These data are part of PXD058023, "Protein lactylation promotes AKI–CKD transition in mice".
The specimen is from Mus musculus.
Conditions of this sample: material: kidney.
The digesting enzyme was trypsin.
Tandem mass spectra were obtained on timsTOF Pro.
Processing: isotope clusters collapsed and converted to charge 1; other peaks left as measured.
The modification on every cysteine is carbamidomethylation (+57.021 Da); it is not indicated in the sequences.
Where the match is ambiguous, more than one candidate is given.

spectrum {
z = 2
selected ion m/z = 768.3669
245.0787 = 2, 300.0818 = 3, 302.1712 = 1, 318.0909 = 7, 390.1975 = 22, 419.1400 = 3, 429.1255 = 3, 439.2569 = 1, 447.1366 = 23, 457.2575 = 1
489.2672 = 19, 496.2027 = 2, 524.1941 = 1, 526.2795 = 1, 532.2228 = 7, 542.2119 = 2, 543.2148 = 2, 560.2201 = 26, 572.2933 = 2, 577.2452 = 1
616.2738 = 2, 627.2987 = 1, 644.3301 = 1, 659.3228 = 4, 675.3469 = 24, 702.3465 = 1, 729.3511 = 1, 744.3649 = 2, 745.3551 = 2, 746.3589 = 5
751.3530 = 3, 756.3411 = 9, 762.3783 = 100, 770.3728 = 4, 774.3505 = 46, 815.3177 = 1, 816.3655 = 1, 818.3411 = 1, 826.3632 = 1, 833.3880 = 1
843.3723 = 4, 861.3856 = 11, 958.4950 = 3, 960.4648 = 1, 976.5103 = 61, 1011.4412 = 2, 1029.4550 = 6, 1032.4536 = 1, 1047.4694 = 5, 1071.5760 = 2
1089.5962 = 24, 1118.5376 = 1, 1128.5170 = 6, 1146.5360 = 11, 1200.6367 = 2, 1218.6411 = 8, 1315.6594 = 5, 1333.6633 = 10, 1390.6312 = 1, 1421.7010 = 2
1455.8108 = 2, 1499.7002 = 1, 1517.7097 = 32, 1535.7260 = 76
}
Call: DSDELK[hydroxyisobutyryl]SWVNEK
Confidence: 0.90
Elemental formula: C66H102N16O26 | Calculated monoisotopic mass: 1534.7151 Da | Precursor error: +2.7 ppm | Protein match: Spectrin alpha chain, non-erythrocytic 1 (Sptan1, P16546) | Neutral mass: 1534.719 Da | Order taken from the database: D1-S2, N10-K12
Fragment matches: internal-DE (245.0787) | b3-18 (300.0818) | internal-K[hydroxyisobutyryl]S (302.1712) | b3 (318.0909) | y3 (390.1975) | a4 (419.1400) | b4-18 (429.1255) | b4 (447.1366) | y4 (489.2672) | a5 (532.2228) | b5-18 (542.2119) | b5 (560.2201) | internal-DELK[hydroxyisobutyryl] (572.2933) | y5 (675.3469) | y6-18 (744.3649) | y6-17 (745.3551) | a6 (746.3589) | b6-18 (756.3411) | y6 (762.3783) | b6 (774.3505) | a7 (833.3880) | b7-18 (843.3723) | b7 (861.3856) | y7-18 (958.4950) | y7 (976.5103) | b8-18 (1029.4550) | b8 (1047.4694) | y8-18 (1071.5760) | y8 (1089.5962) | a9 (1118.5376) | b9-18 (1128.5170) | b9 (1146.5360) | y9-18 (1200.6367) | y9 (1218.6411) | y10-18 (1315.6594) | y10 (1333.6633) | precursor (1535.7260)